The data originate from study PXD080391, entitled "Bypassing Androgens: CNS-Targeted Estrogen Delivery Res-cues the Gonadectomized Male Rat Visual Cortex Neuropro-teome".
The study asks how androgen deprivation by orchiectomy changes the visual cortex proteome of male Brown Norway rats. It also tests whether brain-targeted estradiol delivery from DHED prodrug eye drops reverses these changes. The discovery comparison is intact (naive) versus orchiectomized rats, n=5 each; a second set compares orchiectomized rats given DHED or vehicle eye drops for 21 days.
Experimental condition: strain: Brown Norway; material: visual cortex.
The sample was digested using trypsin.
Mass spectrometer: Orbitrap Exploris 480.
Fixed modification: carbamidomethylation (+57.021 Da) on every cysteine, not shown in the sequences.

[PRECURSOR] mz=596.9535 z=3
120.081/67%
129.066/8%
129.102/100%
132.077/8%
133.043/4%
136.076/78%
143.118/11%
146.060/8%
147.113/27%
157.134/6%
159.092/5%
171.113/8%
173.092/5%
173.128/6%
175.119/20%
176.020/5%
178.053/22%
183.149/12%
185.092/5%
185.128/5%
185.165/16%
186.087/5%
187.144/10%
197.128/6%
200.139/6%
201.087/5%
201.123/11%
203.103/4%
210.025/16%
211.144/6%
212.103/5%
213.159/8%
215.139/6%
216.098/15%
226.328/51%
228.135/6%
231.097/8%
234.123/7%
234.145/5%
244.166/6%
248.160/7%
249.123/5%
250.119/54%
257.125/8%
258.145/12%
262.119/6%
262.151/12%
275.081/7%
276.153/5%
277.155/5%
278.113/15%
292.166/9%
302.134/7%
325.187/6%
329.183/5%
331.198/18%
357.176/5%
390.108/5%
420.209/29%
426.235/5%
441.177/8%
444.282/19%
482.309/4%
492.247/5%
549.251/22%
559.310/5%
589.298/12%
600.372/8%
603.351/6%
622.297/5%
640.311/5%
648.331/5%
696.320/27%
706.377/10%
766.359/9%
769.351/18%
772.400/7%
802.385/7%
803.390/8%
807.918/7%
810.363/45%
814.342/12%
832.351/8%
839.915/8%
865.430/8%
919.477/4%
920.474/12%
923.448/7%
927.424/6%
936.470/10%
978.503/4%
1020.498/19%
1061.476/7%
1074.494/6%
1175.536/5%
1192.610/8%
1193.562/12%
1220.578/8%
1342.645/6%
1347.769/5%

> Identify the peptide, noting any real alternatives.
NYYKAEPLNFEGSEK
Reliability: 99%

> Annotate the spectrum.
147.113 y1, 276.153 y2, 420.209 y4, 549.251 y5, 696.320 y6, 810.363 y7, 923.448 y8, 1020.498 y9, 1220.578 y11, 278.113 b2, 441.177 b3, 640.311 b5, 769.351 b6, 129.102 y1-H2O, 258.145 y2-H2O, 173.092 y3-H2O++, 622.297 b5-H2O, 250.119 a2, 325.187 PLN internal, 329.183 KAE internal, 426.235 KAEP internal, 492.247 YKAE internal, 120.081 imm. F, 136.076 imm. Y

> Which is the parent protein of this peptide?
Beta-hexosaminidase subunit beta (Hexb, Q6AXR4), residues 440 to 454; it is shared, with other genes numbering 1.